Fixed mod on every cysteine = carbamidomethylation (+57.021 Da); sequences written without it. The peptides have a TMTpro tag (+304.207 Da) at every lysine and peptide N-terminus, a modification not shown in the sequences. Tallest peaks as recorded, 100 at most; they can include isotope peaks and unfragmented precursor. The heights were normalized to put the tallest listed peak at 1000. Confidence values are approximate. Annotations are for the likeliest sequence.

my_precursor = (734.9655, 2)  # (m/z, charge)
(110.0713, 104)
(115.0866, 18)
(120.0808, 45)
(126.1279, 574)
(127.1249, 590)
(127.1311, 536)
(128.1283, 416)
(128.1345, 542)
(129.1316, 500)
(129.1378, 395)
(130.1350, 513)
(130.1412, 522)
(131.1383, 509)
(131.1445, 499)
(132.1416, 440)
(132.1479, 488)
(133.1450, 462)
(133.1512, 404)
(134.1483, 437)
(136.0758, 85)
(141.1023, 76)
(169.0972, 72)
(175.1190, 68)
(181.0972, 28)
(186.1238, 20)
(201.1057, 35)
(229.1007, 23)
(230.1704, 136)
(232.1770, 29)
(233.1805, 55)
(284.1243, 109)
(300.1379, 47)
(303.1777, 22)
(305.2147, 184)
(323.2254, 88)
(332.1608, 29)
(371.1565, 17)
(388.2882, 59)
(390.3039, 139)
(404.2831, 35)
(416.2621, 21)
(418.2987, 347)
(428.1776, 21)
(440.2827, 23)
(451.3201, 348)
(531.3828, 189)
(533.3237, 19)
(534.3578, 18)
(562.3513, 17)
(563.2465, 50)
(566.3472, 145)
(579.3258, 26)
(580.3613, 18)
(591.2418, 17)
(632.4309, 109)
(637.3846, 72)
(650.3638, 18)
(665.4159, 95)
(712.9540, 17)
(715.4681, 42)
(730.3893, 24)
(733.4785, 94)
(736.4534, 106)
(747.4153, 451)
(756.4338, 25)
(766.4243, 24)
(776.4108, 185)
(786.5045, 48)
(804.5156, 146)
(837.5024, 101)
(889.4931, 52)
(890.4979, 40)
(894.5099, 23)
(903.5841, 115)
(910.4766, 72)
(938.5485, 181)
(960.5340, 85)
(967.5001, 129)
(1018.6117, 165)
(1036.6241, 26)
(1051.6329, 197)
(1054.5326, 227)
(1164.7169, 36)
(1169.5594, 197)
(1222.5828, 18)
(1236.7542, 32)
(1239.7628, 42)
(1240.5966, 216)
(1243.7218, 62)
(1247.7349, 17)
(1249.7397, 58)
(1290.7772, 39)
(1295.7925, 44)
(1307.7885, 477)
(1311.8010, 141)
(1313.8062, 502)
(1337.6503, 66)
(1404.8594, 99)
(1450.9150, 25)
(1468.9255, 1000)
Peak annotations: 451.3201 is y1 +K, 566.3472 is y2 +D, 665.4159 is y3 +V, 837.5024 is y5 +TA, 938.5485 is y6 +T, 1051.6329 is y7 +I, 418.2987 is b1 +I, 531.3828 is b2 +I, 632.4309 is b3 +T, 804.5156 is b5 +TA, 903.5841 is b6 +V, 1018.6117 is b7 +D, 715.4681 is b4-H2O, 786.5045 is b5-H2O, 390.3039 is a1, 1468.9255 is parent, 305.2147 is tag ion, 126.1279 is reporter, 127.1249 is reporter, 127.1311 is reporter, 128.1283 is reporter, 128.1345 is reporter, 129.1316 is reporter, 129.1378 is reporter, 130.1350 is reporter, 130.1412 is reporter, 131.1383 is reporter, 131.1445 is reporter, 132.1416 is reporter, 132.1479 is reporter, 133.1450 is reporter, 133.1512 is reporter, 134.1483 is reporter
Proposed peptide: IITTAVDK
Estimated confidence: 99%
Monoisotopic mass: 1467.9158 Da
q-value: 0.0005
From protein: Uridine-cytidine kinase (Uckl1, A0A8I6GA89)
Protein positions: 504-511
Species: Rattus norvegicus
Apparently also in the isolation window: VEQDLAMGTDAEGEK, charge 3, m/z 734.38; its peaks: 533.3237 is b2, 580.3613 is y2, 637.3846 is y3, 766.4243 is y4, 776.4108 is b4, 889.4931 is b5, 960.5340 is b6

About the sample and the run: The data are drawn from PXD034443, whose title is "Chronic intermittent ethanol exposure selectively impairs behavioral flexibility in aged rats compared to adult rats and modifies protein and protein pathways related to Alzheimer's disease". The sample originates from Rattus norvegicus. The proteins were cleaved with trypsin. Analysis was carried out on Q Exactive HF.